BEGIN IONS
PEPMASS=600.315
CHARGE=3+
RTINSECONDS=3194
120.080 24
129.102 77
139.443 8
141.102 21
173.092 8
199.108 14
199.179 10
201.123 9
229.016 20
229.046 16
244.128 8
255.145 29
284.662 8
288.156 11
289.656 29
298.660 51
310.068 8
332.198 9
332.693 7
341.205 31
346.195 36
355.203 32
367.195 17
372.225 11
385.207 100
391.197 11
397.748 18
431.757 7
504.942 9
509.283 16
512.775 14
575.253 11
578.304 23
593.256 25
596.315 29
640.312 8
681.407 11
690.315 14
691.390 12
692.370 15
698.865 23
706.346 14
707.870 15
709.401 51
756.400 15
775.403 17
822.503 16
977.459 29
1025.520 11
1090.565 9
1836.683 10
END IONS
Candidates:
* KSVH[+57.0215]SLISDFKDPPTA: very low
* [+57.0215]-KSVHSLISDFKDPPTA: very low
The doubt is over which residue is modified.
What each peak is (top candidate):
- 120.080: F immonium
- 173.092: y2-18
- 199.108: b2-17
- 201.123: int SL
- 244.128: int KD
- 255.145: b4^2
- 288.156: y3
- 289.656: b5-18^2
- 298.660: b5^2
- 346.195: b6-18^2
- 355.203: b6^2
- 367.195: y4-18
- 385.207: y4
- 391.197: int DFK
- 509.283: b4
- 512.775: b9^2
- 578.304: b5-18
- 596.315: b5
- 681.407: a6
- 691.390: b6-18
- 692.370: b6-17
- 698.865: b12-18^2
- 707.870: b12^2
- 709.401: b6
- 756.400: b13^2
- 775.403: y7
- 977.459: y9

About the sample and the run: Species: Homo sapiens. Conditions of this sample: material: frontal cortex; clinical group: Alzheimer's disease. The protease here was Lys-N. Fragmentation by HCD; spectra measured on Orbitrap Eclipse.